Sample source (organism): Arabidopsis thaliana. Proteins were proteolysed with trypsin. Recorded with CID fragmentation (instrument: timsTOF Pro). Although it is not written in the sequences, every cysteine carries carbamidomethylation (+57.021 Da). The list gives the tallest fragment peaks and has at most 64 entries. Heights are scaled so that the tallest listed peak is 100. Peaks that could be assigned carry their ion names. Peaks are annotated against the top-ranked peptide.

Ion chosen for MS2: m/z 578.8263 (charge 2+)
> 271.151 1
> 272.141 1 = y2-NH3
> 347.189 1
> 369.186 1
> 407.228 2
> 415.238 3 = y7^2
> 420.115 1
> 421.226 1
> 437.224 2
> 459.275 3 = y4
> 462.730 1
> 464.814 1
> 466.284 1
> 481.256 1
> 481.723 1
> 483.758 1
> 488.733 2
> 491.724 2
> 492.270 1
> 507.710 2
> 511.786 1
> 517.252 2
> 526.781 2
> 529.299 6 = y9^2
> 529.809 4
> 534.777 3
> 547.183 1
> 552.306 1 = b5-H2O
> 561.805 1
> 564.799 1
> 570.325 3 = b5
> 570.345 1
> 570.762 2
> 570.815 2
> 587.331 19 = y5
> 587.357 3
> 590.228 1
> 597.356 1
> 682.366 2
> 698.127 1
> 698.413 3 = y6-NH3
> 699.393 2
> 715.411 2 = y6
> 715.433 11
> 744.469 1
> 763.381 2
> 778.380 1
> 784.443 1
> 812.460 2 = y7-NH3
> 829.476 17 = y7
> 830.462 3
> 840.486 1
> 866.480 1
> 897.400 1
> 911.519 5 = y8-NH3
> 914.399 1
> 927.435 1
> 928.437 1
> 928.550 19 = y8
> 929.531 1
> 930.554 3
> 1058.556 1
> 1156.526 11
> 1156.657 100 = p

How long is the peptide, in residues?
Length: 10 residues.

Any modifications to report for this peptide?
Nope.

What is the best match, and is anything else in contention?
1. VEVNKQIGNR - 99%